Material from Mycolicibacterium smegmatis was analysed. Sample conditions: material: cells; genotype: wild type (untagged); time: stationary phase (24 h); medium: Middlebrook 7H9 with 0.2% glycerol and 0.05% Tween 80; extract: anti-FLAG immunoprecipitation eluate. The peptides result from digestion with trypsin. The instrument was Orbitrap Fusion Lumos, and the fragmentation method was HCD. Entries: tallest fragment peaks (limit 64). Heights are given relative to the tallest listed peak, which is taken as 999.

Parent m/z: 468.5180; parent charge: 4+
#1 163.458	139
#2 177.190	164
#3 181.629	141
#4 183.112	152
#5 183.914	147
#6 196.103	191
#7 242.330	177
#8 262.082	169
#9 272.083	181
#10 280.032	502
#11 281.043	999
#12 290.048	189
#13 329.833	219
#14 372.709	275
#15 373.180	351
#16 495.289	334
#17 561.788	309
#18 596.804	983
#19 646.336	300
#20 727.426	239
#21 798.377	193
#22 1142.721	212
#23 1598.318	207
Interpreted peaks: 372.709 = y6^2, 596.804 = y10^2, 646.336 = y11^2
Suggested sequence: LKAPGLVAVYDQGLDRR
Certainty: about even, 60%
Lower-ranked matches: none
Precursor neutral mass: 1870.043 Da